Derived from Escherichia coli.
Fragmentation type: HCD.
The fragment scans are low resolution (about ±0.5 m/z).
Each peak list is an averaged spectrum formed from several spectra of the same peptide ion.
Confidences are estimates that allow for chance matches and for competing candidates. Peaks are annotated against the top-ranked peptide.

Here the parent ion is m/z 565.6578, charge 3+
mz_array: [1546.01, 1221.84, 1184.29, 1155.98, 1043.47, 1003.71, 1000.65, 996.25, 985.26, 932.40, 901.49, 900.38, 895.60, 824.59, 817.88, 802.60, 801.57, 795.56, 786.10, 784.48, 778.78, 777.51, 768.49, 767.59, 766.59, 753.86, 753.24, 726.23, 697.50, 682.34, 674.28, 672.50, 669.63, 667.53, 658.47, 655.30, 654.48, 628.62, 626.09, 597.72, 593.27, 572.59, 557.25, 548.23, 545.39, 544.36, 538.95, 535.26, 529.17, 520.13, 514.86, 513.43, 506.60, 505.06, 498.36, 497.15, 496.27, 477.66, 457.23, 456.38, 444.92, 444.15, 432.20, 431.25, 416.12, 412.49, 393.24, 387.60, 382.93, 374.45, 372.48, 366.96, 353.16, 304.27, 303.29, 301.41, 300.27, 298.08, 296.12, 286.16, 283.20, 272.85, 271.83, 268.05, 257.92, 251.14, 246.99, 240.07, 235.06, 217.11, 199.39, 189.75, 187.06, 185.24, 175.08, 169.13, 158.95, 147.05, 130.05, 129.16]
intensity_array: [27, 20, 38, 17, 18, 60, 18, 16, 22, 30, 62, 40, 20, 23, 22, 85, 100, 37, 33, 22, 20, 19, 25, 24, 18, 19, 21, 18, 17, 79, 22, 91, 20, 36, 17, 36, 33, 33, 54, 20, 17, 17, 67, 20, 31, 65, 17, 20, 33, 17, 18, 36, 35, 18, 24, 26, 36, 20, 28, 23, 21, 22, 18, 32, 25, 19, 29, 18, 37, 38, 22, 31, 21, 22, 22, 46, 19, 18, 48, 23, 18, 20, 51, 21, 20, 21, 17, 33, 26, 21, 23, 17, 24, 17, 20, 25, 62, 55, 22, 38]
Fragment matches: 175.08 y1 +R | 303.29 y2 +Q | 431.25 y3 +Q | 544.36 y4 +L | 672.50 y5 +Q | 801.57 y6 +E | 900.38 y7 +V | 298.08 b3 +TPV | 496.27 b5 +VV | 682.34 b6 +W | 795.56 b7 +L | 286.16 y2-NH3 | 784.48 y6-NH3 | 777.51 b7-H2O | 199.39 b4²⁺ or b2 | 654.48 y5-H2O or a6 | 158.95 imm. W | 545.39 y4 iso1
Possible sequences: {"TPVVVWLVEQLQQR": "firm"}
Bond coverage: 10 of 13
Taxon: Escherichia coli
Order taken from the database: T1-V3